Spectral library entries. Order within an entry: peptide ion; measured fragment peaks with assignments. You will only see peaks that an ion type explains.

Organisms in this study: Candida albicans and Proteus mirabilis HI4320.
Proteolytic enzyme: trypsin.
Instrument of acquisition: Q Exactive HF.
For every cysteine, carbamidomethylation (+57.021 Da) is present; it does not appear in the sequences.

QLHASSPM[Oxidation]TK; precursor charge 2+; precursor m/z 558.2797
129.103 1.00 y1-H2O; 130.086 0.60 y1-NH3; 147.113 0.62 y1; 224.140 0.47 b2-H2O;
248.158 0.27 y2; 362.180 0.53 b3-NH3; 379.209 0.27 b3; 492.253 0.37 y4;
602.312 0.29 y6-CH4SO; 666.316 0.30 y6; 673.354 0.59 y7-CH4SO
How sure: 0.99

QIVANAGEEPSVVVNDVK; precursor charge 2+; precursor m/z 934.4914
129.066 0.22 internal-AG; 129.102 0.07 y1-H2O; 130.086 0.06 y1-NH3; 143.118 0.03 internal-VA-CO;
147.113 0.11 y1; 158.092 0.05 internal-AN-CO; 167.081 0.04 internal-PS-H2O; 171.113 0.08 internal-VA;
185.092 0.04 internal-PS; 185.165 0.04 internal-IV-CO; 186.087 0.16 internal-AN; 187.072 0.04 internal-GE;
199.144 0.04 internal-VV; 213.160 0.04 internal-IV; 214.155 1.00 a2; 224.139 0.26 b2-H2O;
225.123 0.07 b2-NH3; 230.077 0.08 internal-ND; 242.150 0.56 b2; 243.110 0.04 internal-NAG;
246.181 0.22 y2; 257.124 0.08 internal-ANA; 266.149 0.11 internal-PSV-H2O; 284.160 0.14 internal-PSV;
285.156 0.17 internal-VAN; 313.188 0.04 internal-VVN; 314.145 0.06 internal-ANAG; 316.113 0.06 internal-GEE;
323.207 0.23 b3-H2O; 324.190 0.39 b3-NH3; 329.145 0.19 internal-VND; 341.218 0.25 b3;
356.193 0.08 internal-VANA; 361.208 0.08 y3; 383.230 0.20 internal-PSVV; 387.150 0.05 internal-AGEE;
394.246 0.09 b4-H2O; 412.256 0.06 b4; 428.214 0.14 internal-VVND; 458.227 0.07 y4-NH3;
475.251 0.34 y4; 482.299 0.10 internal-PSVVV; 508.288 0.07 b5-H2O; 509.274 0.11 b5-NH3;
557.296 0.03 y5-NH3; 574.319 0.39 y5; 579.322 0.07 b6-H2O; 580.310 0.26 b6-NH3;
596.341 0.04 internal-PSVVVN; 597.336 0.03 b6; 673.387 0.31 y6; 765.391 0.04 b8-H2O;
772.456 0.07 y7; 859.487 0.04 y8; 894.432 0.07 b9-H2O; 939.513 0.06 y9-NH3;
956.541 0.54 y9; 1067.575 0.05 y10-H2O; 1085.584 0.11 y10; 1214.630 0.04 y11;
1271.648 0.19 y12; 1342.684 0.08 y13; 1456.723 0.07 y14; 1527.767 0.09 y15;
1626.823 0.03 y16
How sure: 0.99

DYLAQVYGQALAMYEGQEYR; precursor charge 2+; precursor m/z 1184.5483
136.076 0.39 imm(Y); 157.133 0.05 internal-LA-CO; 175.119 0.29 y1; 185.128 0.14 internal-LA;
186.088 0.08 internal-GQ; 200.103 0.34 internal-AQ; 200.139 0.08 internal-QV-CO; 228.135 0.08 internal-QV;
249.160 0.11 internal-YL-CO; 251.103 0.57 a2; 277.154 0.11 internal-YL; 279.097 1.00 b2;
293.113 0.06 internal-YE; 299.171 0.13 internal-AQV; 313.188 0.21 internal-LAQ; 315.130 0.12 internal-EGQ;
338.182 0.44 y2; 349.150 0.06 internal-YGQ; 350.135 0.04 internal-YEG; 374.167 0.05 b3-H2O;
392.182 0.82 b3; 412.254 0.04 internal-LAQV; 420.186 0.06 internal-YGQA; 424.156 0.04 internal-MYE;
445.210 0.05 b4-H2O; 463.219 0.35 b4; 467.226 0.08 y3; 478.195 0.06 internal-YEGQ;
563.279 0.04 a5; 591.277 0.15 b5; 630.290 0.06 y10^2; 652.304 0.42 y5;
690.342 0.16 b6; 781.346 0.15 y6; 944.405 0.26 y7; 1075.450 0.21 y8;
1146.491 0.32 y9; 1259.571 0.19 y10; 1441.647 0.05 y12-NH3; 1458.656 0.06 y12;
1515.699 0.39 y13; 1678.749 0.43 y14; 1777.807 0.12 y15
How sure: 0.99

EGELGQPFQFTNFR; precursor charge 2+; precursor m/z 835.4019
120.081 0.97 imm(F); 143.118 0.07 internal-LG-CO; 158.093 0.09 y1-NH3; 159.076 0.06 a2;
169.061 0.32 b2-H2O; 171.113 0.19 internal-LG; 175.119 0.25 y1; 186.087 0.20 internal-GQ;
187.072 0.26 b2; 215.138 0.06 internal-EL-CO; 216.098 0.04 internal-TN; 217.134 0.12 internal-PF-CO;
225.123 0.04 internal-EL-H2O; 243.134 0.07 internal-EL; 245.130 0.09 internal-PF; 276.135 0.09 internal-FQ;
283.140 0.04 internal-GQP; 298.105 0.28 b3-H2O; 299.171 0.11 internal-LGQ; 300.155 0.07 internal-GEL;
305.160 0.05 y2-NH3; 316.114 0.33 b3; 322.187 0.09 y2; 373.186 0.18 internal-QPF;
411.188 0.08 b4-H2O; 419.202 0.05 y3-NH3; 436.228 0.07 y3; 468.209 0.07 b5-H2O;
520.256 0.06 y4-NH3; 537.276 0.12 y4; 584.277 0.06 y9-NH3^2; 684.348 0.20 y5;
795.380 0.06 y6-NH3; 812.403 0.11 y6; 959.485 0.06 y7; 1039.507 0.09 y8-NH3;
1056.526 1.00 y8; 1241.604 0.19 y10; 1242.603 0.19 y10 isotope
How sure: 0.99

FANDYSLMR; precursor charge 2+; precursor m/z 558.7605
120.081 1.00 imm(F); 136.075 0.11 imm(Y); 158.092 0.09 y1-NH3; 175.118 0.27 y1;
191.117 0.19 a2; 219.113 0.06 b2; 245.128 0.04 y4-NH3^2; 289.131 0.06 y2-NH3;
306.157 0.04 y2; 393.138 0.03 internal-NDY; 419.241 0.05 y3; 489.250 0.04 y4-NH3;
506.274 0.10 y4; 669.335 0.17 y5; 784.358 0.04 y6; 881.385 0.03 y7-NH3;
898.410 0.11 y7; 969.439 0.05 y8
How sure: 0.99